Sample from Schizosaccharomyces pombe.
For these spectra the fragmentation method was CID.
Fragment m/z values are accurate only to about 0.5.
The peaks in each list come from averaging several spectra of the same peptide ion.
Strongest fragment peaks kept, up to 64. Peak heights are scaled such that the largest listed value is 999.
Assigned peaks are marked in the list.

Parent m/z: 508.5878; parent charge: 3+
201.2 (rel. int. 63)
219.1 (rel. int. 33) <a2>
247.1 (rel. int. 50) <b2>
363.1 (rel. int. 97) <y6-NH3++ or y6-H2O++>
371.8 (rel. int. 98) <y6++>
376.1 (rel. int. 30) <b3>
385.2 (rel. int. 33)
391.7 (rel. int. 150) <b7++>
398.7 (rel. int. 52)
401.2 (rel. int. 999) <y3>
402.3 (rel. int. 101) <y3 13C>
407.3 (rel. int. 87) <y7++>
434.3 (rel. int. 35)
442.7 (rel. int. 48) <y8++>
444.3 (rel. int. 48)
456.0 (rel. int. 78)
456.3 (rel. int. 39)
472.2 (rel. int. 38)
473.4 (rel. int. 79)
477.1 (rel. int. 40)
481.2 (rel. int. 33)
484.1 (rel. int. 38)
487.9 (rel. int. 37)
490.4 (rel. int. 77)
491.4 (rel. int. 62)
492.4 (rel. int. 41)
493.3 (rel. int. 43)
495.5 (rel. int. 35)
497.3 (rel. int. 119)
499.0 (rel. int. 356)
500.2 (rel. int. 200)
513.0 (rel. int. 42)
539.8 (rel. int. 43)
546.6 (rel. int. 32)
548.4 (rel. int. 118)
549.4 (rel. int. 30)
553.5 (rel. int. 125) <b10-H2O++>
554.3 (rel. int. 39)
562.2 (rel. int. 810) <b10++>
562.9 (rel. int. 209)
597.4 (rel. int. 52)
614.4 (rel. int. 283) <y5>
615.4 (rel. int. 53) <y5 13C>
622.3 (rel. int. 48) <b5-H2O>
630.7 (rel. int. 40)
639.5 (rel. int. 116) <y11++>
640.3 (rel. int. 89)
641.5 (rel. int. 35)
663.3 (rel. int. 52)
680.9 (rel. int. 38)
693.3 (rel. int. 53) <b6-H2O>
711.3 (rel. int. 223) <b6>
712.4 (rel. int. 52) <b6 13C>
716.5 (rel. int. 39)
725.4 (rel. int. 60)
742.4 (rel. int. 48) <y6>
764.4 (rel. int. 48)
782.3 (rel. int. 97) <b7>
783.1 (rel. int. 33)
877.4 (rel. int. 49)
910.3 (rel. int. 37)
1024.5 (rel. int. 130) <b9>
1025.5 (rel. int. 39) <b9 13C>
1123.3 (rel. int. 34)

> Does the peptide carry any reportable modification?
No, none.

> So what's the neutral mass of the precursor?
1522.742 Da, from (m/z − 1.00728) × 3.

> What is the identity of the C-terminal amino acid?
R, that is, arginine.

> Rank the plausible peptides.
FVETYAAQNVPER
Match confidence: 0.99